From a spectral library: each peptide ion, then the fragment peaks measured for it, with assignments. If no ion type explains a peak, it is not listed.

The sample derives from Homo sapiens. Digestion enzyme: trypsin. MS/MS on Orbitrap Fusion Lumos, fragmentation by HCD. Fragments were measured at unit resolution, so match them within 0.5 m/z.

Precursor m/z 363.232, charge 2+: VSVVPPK
mz 129.21 intens 12.8 (y1-18)
mz 147.12 intens 5.6 (y1)
mz 159.09 intens 18.9 (a2)
mz 169.12 intens 4.5 (b2-18)
mz 187.11 intens 12.6 (b2)
mz 226.13 intens 4.5 (y2-18)
mz 244.13 intens 20.3 (y2)
mz 268.13 intens 7.7 (b3-18)
mz 286.16 intens 2.8 (b3)
mz 323.18 intens 5.6 (y3-18)
mz 341.22 intens 100.0 (y3)
mz 440.23 intens 9.0 (y4)
mz 539.28 intens 2.2 (y5)
mz 626.40 intens 12.2 (y6)
mz 627.33 intens 4.6 (y6 iso1)
Probability correct: 0.99